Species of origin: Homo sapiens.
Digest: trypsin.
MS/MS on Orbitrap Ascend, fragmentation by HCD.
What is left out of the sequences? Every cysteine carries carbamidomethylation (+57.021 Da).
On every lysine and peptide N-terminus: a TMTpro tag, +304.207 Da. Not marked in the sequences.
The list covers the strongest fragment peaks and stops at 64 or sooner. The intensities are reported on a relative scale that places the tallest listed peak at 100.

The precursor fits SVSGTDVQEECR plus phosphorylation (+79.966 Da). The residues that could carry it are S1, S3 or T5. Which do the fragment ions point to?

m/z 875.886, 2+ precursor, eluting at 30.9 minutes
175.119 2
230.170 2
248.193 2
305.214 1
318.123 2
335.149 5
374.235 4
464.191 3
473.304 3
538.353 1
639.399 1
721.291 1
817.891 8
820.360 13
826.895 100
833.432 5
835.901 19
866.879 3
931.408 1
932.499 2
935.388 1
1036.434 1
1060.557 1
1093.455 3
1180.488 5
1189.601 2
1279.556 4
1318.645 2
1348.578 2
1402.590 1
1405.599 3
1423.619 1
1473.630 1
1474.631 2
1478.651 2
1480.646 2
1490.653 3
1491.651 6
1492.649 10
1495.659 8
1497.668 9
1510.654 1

The answer is S1, corresponding to S[Phospho]VSGTDVQEECR. Fits S1, not S3: y10 at 1180.488 and y11 at 1279.556. The site that agrees with y9 at 1093.455, y10 at 1180.488 and y11 at 1279.556 is S1 and not T5.

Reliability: 0.99
Assigned peaks: 175.119 is y1 | 335.149 is y2 | 464.191 is y3 | 721.291 is y5 | 820.360 is y6 | 935.388 is y7 | 1036.434 is y8 | 1093.455 is y9 | 1180.488 is y10 | 1279.556 is y11 | 931.408 is b6 | 318.123 is y2-NH3 | 473.304 is b2-H3PO4 | 833.432 is b6-H3PO4 | 932.499 is b7-H3PO4 | 1060.557 is b8-H3PO4 | 1189.601 is b9-H3PO4 | 1318.645 is b10-H3PO4 | 826.895 is precursor-H3PO4(2+) | 866.879 is precursor-H2O(2+) | 305.214 is cleaved tag